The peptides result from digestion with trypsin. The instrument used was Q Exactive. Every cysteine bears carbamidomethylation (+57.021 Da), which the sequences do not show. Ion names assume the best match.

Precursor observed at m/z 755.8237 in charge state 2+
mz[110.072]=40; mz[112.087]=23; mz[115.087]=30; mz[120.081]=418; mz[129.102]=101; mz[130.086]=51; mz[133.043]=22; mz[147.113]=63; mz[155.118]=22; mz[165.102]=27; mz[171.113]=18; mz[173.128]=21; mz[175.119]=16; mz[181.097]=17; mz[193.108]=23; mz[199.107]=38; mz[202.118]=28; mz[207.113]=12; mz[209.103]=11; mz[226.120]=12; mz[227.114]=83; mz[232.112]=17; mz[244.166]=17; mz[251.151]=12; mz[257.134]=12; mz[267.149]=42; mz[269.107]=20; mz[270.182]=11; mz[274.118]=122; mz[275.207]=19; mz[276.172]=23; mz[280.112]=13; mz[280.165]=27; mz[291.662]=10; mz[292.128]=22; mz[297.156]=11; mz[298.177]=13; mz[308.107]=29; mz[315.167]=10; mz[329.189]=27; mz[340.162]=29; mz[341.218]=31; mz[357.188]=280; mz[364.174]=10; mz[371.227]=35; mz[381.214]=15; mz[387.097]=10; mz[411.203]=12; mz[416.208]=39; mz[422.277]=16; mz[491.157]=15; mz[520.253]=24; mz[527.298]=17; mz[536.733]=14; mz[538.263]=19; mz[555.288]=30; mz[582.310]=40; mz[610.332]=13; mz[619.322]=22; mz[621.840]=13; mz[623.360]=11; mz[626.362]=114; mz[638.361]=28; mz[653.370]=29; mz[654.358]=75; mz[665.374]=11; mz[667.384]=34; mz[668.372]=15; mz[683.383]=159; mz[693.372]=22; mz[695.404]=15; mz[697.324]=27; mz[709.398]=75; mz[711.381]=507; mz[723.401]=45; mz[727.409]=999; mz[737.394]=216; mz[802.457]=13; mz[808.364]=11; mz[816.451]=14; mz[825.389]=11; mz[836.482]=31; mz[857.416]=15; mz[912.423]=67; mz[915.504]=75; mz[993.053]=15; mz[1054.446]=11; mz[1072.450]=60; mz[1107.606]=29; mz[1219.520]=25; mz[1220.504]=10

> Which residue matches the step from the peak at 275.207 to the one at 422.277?
The residue mass of phenylalanine (F) is 147.068, which matches the gap of 147.070.

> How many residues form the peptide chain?
12 amino acid residues.

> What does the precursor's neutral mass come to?
Computed: 1509.633 Da. Method: (m/z − 1.00728) × 2.

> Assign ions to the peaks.
120.081 -> F immonium; 129.102 -> y1-H2O; 130.086 -> y1-NH3; 133.043 -> C(cam) immonium; 147.113 -> y1; 274.118 -> b3-H2O; 275.207 -> y2; 292.128 -> b3; 422.277 -> y3; 536.733 -> y8²⁺; 582.310 -> y4; 697.324 -> y5; 808.364 -> y6-NH3; 825.389 -> y6; 912.423 -> y7; 1054.446 -> y8-H2O; 1072.450 -> y8; 1219.520 -> y9

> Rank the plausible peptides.
GSFFCSQDCFKK
Confidence in the match: 99%

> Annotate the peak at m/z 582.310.
That's y4 at m/z 582.310, in other words the last 4 residues (CFKK), charge 1+.

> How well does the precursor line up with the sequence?
The mass error is -3.5 ppm, as the calculated m/z is 755.8263.

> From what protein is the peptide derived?
Methionine aminopeptidase (NCU06923, Q7S3D0), residues 35 to 46.

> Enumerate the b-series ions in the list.
b3.